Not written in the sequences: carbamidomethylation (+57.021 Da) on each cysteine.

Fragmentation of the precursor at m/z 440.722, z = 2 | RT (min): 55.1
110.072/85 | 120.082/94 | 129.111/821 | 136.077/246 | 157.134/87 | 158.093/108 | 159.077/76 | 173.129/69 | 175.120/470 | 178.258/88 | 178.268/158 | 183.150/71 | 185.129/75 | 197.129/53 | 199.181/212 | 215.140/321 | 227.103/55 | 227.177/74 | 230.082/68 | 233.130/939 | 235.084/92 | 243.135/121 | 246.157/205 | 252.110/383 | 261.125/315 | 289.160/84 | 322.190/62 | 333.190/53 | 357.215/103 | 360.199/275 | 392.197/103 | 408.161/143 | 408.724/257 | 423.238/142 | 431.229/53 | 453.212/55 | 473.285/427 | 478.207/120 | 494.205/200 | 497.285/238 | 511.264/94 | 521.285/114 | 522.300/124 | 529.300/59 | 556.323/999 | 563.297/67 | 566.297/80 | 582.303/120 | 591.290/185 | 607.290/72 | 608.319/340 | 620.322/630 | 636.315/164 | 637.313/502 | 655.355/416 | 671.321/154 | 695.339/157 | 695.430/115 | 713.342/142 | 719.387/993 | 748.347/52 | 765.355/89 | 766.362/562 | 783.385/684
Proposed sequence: PYM(+15.99)LNAR (0.99)
Mods: oxidation on M3
Elemental formula: C38H61N11O11S
Theoretical neutral mass: 879.4273 Da
Bond coverage: 6 of 6
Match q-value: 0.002
Protein's organism: Rhizobium etli
Measured neutral mass: 879.429 Da
Peak identities: y5-CH4SO at 556.323, y6-CH4SO at 719.387, a2 at 233.130, y6 at 783.385, y5 at 620.322, y6-NH3 at 766.362, y1 at 175.120, y4 at 473.285, b2 at 261.125, y3 at 360.199, precursor-CH4SO++ at 408.724, Imm-Y at 136.077, y2 at 246.157, b3 at 408.161, y1-NH3 at 158.093, y6++ at 392.197

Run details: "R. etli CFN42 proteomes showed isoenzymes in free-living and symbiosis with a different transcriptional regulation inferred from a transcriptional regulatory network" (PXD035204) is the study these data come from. Taxonomy: Rhizobium etli CFN 42. The sample: strain: CFN42; material: bacteroids from root nodules; setting: symbiosis with Phaseolus vulgaris; time: 18 days post-inoculation. The enzyme used for digestion was trypsin. Spectra were recorded on LTQ using HCD fragmentation.